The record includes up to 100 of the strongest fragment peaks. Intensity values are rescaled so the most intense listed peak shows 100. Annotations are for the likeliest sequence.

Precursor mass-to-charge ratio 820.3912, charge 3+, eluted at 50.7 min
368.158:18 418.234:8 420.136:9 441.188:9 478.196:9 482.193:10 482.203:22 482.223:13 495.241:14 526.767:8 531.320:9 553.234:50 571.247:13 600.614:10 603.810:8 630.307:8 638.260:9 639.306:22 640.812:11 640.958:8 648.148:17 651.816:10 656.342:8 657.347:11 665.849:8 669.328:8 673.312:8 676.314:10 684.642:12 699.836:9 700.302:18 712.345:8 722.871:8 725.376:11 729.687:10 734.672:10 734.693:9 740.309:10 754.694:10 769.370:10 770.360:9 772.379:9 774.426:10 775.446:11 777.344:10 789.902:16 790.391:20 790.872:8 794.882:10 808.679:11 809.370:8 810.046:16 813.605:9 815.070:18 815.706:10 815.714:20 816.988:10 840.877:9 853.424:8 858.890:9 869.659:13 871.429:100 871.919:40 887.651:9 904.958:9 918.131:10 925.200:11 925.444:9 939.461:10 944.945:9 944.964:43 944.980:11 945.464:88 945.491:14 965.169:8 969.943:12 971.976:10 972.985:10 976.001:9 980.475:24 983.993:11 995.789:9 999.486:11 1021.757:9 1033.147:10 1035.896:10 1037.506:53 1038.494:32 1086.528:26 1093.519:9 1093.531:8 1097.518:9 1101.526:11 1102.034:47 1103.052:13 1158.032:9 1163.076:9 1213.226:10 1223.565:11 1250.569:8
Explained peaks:
| m/z | ion |
|---|---|
| 999.486 | y8 |
| 1086.528 | y9 +S |
| 1223.565 | y10 +H |
| 725.376 | y12^2 +IL |
| 789.902 | y13^2 +E |
| 871.429 | y14^2 +Y |
| 944.964 | y15^2 +F |
| 980.475 | y16^2 +A |
| 1037.506 | y17^2 +N |
| 1101.526 | y18^2 +Q |
| 734.693 | y18^3 |
| 571.247 | b5 |
| 971.976 | y16-17^2 |
| 368.158 | b3-18 |
| 482.203 | b4-18 |
| 553.234 | b5-18 |
| 700.302 | b6-18 |
| 770.360 | b13-18^2 |
| 945.464 | y15^2 isotope |
Suggested sequence: EQQNAFYEILHSPNLNEEQR, probability 75%
Precursor neutral mass: 2458.152 Da

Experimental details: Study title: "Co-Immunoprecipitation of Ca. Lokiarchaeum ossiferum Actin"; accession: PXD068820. Sample species: Candidatus Lokiarchaeum ossiferum. Sample conditions: material: formaldehyde-crosslinked cell lysate; treatment: anti-Lokiactin antibody pull-down; extract: immunoprecipitation, on-bead digest. Proteins were proteolysed with trypsin. Spectrometer: timsTOF HT.